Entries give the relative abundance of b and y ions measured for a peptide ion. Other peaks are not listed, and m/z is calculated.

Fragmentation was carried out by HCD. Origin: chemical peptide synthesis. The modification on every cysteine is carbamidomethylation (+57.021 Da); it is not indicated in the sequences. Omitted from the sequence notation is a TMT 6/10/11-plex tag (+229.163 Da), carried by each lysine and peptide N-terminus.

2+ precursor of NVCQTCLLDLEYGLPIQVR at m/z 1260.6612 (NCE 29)
• 1908.940; 220 [b14]
• 1795.856; 140 [b13]
• 1789.952; 190 [y15]
• 1738.834; 170 [b12]
• 1688.904; 200 [y14]
• 1575.771; 200 [b11]
• 1528.873; 130 [y13]
• 1446.728; 140 [b10]
• 1415.789; 220 [y12]
• 1333.644; 839 [b9]
• 1302.705; 360 [y11]
• 1218.617; 360 [b8]
• 1187.678; 999 [y10]
• 1105.533; 220 [b7]
• 1074.594; 230 [y9]
• 992.449; 150 [b6]
• 945.552; 370 [y8]
• 832.418; 190 [b5]
• 782.488; 180 [y7]
• 731.371; 250 [b4]
• 612.383; 639 [y5]
• 603.312; 170 [b3]
• 443.282; 280 [b2]
• 344.213; 270 [b1]
• 175.119; 190 [y1]

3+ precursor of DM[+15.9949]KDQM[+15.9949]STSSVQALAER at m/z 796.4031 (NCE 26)
• 1423.685; 166 [y13]
• 1022.006; 166 [y16^2]
• 482.762; 999 [b4^2]
• 175.119; 166 [y1]

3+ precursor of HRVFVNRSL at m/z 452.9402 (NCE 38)
• 834.483; 454 [y7]
• 735.415; 999 [y6]
• 588.346; 999 [y5]
• 495.796; 159 [y8^2]
• 491.793; 863 [b6^2]
• 489.278; 704 [y4]
• 434.771; 454 [b5^2]
• 385.237; 545 [b4^2]
• 375.235; 114 [y3]
• 367.229; 340 [b1]
• 311.703; 114 [b3^2]
• 262.169; 659 [b2^2]
• 184.118; 159 [b1^2]
• 132.102; 340 [y1]
• 110.071; 182 [imm. H]

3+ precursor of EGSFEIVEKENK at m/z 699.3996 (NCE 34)
• 1204.730; 100 [y6]
• 1120.572; 200 [b8]
• 1105.662; 200 [y5]
• 991.530; 220 [b7]
• 976.619; 140 [y4]
• 892.461; 509 [b6]
• 869.493; 589 [y11^2]
• 860.962; 230 [b11^2]
• 840.982; 120 [y10^2]
• 803.940; 440 [b10^2]
• 797.466; 170 [y9^2]
• 779.377; 849 [b5]
• 739.419; 350 [b9^2]
• 723.932; 220 [y8^2]
• 659.411; 519 [y7^2]
• 650.335; 250 [b4]
• 619.361; 490 [y3]
• 602.869; 440 [y6^2]
• 553.335; 500 [y5^2]
• 503.266; 270 [b3]
• 490.319; 589 [y2]
• 488.813; 999 [y4^2]
• 416.234; 170 [b2]
• 376.276; 490 [y1]
• 359.213; 609 [b1]

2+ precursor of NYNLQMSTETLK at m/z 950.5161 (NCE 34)
• 1556.819; 110 [y11]
• 1524.757; 80 [b11]
• 1411.672; 150 [b10]
• 1393.756; 210 [y10]
• 1310.625; 220 [b9]
• 1279.713; 190 [y9]
• 1181.582; 70 [b8]
• 1166.629; 390 [y8]
• 1080.535; 190 [b7]
• 1038.570; 500 [y7]
• 993.503; 390 [b6]
• 907.530; 569 [y6]
• 862.462; 749 [b5]
• 820.498; 220 [y5]
• 734.403; 549 [b4]
• 719.450; 210 [y4]
• 621.319; 839 [b3]
• 590.407; 529 [y3]
• 507.276; 470 [b2]
• 489.360; 350 [y2]
• 376.276; 999 [y1]
• 344.213; 689 [b1]